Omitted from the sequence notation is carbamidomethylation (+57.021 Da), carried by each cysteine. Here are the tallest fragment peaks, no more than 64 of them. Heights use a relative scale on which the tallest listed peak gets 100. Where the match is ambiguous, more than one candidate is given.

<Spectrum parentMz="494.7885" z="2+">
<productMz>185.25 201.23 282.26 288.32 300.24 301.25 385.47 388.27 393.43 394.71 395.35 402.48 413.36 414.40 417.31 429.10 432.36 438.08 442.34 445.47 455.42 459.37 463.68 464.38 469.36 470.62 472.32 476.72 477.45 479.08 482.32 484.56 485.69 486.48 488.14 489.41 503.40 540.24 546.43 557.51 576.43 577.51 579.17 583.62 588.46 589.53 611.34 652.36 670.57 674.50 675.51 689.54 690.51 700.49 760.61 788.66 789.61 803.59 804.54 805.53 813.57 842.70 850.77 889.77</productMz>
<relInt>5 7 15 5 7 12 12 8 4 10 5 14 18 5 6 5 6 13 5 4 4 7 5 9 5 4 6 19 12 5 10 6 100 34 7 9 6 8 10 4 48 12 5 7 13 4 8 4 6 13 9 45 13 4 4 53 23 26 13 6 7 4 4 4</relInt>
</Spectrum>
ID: VTVLSTSPGK (99%)
Formula: C43H77N11O15
Theoretical neutral mass: 987.5601 Da
Error: +2.4 ppm
Bond coverage: 7 of 9
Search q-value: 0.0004
Neutral mass: 987.562 Da
Residues the ladder does not order: V1-T2, P8-G9
Fragment assignments: 301.25: y3; 388.27: y4; 489.41: y5; 576.43: y6; 689.54: y7; 788.66: y8; 201.23: b2; 300.24: b3; 413.36: b4; 842.70: b9; 282.26: b3-H2O; 395.35: b4-H2O; 482.32: b5-H2O; 670.57: b7-H2O; 385.47: a4; 485.69: precursor-H2O++; 414.40: b4 isotope; 577.51: y6 isotope; 690.51: y7 isotope; 789.61: y8 isotope

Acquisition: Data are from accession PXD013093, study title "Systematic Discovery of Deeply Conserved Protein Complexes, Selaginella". Source organism: Selaginella moellendorffii. Cleaved with trypsin. Instrument: Orbitrap Fusion Lumos. Fragment masses are of low resolution, good to about 0.5 m/z.